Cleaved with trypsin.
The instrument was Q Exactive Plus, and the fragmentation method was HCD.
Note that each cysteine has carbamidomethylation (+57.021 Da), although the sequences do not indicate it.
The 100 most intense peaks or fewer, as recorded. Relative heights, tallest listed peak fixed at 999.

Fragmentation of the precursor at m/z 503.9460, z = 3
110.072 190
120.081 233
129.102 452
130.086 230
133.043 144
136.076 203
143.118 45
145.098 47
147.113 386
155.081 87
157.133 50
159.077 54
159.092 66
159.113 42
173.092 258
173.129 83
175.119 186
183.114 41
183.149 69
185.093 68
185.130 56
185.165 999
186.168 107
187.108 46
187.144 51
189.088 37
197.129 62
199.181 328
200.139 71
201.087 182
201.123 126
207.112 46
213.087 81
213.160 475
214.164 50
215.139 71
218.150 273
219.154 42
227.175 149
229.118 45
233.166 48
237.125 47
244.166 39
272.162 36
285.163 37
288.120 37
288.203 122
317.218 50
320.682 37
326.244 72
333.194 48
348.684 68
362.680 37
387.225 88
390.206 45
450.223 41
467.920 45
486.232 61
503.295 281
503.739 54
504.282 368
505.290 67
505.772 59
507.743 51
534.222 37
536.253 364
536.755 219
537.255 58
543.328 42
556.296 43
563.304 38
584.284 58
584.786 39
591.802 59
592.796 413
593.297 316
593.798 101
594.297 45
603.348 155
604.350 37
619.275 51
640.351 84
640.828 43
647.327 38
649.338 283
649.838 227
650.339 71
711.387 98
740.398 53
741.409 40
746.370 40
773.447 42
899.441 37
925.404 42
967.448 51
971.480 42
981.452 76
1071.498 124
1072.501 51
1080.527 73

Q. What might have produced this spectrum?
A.
1) VIILGCNHGGTAVAK (99%)

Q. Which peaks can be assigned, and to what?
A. 110.072 [imm H]; 129.102 [y1-H2O]; 130.086 [y1-NH3]; 133.043 [imm C(cam)]; 145.098 [TA-CO internal]; 147.113 [y1]; 155.081 [TA-H2O internal]; 159.077 [GT internal]; 159.113 [y3²⁺]; 173.092 [TA internal]; 185.165 [a2]; 186.168 [a2 13C]; 199.181 [II-CO internal]; 200.139 [y2-H2O]; 201.123 [y2-NH3]; 213.160 [b2]; 214.164 [b2 13C]; 218.150 [y2]; 219.154 [y2 13C]; 227.175 [II internal]; 272.162 [TAV internal]; 317.218 [y3]; 326.244 [b3]; 507.743 [y10²⁺]; 536.253 [y11²⁺]; 536.755 [y11²⁺ 13C]; 537.255 [y11²⁺ 13C2]; 584.284 [y12-NH3²⁺]; 584.786 [y12-NH3²⁺ 13C]; 592.796 [y12²⁺]; 593.297 [y12²⁺ 13C]; 593.798 [y12²⁺ 13C2]; 594.297 [y12²⁺ 13C3]; 603.348 [y7]; 604.350 [y7 13C]; 640.828 [y13-NH3²⁺]; 649.338 [y13²⁺]; 649.838 [y13²⁺ 13C]; 650.339 [y13²⁺ 13C2]; 740.398 [y8]; 1071.498 [y11]; 1072.501 [y11 13C]

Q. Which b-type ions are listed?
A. b2 and b3.

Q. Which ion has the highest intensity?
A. The peak at m/z 185.165 is assigned to a2, which represents the first 2 residues (VI), charge 1+, minus CO.